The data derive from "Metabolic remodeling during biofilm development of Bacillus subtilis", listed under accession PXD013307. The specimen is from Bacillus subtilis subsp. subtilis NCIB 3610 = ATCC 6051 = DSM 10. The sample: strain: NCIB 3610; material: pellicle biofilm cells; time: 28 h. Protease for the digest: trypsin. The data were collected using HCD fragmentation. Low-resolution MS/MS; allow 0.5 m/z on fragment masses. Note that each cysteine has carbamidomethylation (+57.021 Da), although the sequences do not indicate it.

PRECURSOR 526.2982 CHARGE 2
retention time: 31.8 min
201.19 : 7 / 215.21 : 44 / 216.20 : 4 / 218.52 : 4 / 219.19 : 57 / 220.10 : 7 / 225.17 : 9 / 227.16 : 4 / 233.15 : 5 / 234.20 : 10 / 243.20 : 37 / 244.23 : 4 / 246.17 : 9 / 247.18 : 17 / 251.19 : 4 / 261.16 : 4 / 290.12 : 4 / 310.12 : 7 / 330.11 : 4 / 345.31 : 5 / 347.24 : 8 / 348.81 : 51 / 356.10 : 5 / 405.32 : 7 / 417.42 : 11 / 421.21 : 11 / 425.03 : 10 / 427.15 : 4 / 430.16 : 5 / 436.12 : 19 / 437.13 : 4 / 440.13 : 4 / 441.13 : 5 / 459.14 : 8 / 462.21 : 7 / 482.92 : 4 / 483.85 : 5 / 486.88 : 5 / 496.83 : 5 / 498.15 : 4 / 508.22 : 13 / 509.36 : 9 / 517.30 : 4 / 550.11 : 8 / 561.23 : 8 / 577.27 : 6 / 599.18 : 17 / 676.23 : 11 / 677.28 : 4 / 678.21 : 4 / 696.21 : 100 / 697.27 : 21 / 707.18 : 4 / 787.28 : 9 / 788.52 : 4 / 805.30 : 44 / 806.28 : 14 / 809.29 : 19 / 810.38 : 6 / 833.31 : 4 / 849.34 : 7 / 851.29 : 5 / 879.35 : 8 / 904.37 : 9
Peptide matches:
- LKNMGYVVK 0.85
Modified residues: none; Elemental formula: C48H82N12O12S; Error: -7.4 ppm; Matched intensity: 28%; Source protein: 8-amino-7-oxononanoate synthase 2 (bioF, P53556); Residues: 305-313; Species: Bacillus subtilis; Cleavage: one end was not made by the enzyme; Stretches of unproven order: L1-N3, M4-G5, V8-K9
Fragment matches:
246.17	y2
508.22	y4
696.21	y6
348.81	y6++
356.10	b3
707.18	b6
225.17	b2-NH3
697.27	y6 iso1